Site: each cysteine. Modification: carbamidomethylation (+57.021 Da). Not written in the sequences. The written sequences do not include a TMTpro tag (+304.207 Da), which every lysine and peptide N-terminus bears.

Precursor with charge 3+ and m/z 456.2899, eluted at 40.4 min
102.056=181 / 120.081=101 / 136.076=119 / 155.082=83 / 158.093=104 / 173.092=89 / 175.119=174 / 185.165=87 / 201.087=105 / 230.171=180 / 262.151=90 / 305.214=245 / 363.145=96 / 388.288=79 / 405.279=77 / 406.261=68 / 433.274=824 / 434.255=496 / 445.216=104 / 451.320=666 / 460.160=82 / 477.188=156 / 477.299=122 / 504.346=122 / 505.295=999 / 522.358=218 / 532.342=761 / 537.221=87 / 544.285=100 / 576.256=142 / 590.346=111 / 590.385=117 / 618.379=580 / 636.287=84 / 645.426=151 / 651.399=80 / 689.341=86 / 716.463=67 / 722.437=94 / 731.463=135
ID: QVIAEAK
Certainty: 98%
Elemental formula: C49[13C]14H109N11[15N]4O17
Backbone bonds with an ion: 6 of 6
Observed mass: 1365.848 Da
Order taken from the database: none
Labelled peaks:
y1	451.320
y2	522.358
y3	651.399
y4	722.437
b1	433.274
b2	532.342
b3	645.426
b4	716.463
a1	405.279
a2	504.346
imm. E	102.056
tag ion	305.214

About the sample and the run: The sample was prepared from Arabidopsis thaliana. Sample conditions: material: seedlings; medium: MS solid medium. Protease for the digest: trypsin. The spectra come from Q Exactive HF, and fragmentation was by HCD.